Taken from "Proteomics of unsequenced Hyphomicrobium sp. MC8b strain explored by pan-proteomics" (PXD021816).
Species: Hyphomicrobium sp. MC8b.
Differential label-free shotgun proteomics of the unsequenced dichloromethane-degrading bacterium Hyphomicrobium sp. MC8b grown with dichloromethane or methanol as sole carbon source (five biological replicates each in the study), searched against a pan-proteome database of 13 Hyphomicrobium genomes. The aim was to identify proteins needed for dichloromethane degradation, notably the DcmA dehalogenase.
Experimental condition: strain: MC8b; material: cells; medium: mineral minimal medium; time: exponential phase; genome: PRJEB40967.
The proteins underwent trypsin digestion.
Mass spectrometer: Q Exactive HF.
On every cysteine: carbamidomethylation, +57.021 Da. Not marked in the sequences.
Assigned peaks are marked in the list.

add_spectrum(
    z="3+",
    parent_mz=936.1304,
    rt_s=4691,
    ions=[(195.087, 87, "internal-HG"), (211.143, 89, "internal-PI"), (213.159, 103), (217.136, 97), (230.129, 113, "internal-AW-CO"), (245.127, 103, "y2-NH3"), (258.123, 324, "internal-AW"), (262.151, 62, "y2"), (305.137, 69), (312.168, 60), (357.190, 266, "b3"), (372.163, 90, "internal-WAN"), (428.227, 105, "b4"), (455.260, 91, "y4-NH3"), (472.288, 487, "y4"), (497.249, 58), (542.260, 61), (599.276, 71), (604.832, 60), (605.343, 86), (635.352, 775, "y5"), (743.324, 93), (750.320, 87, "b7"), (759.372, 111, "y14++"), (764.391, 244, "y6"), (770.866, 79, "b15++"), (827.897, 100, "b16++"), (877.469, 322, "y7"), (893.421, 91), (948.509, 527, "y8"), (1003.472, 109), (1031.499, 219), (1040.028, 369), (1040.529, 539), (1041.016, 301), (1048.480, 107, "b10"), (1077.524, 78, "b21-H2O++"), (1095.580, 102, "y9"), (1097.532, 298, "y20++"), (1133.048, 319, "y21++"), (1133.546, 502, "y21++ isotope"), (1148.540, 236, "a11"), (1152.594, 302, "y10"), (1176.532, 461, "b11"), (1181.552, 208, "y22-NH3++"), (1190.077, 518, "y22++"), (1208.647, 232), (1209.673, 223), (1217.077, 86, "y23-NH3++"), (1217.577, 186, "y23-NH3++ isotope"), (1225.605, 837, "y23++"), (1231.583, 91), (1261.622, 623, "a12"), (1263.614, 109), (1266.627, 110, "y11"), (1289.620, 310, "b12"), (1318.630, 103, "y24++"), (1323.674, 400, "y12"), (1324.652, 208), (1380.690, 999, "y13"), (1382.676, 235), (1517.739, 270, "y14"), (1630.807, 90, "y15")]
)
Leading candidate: VAWANADNALQIHGGNGFALEYPISR plus a sodium ion in place of a proton (+21.982 Da), site not determined
Conf.: 0.90
Measured neutral mass: 2805.369 Da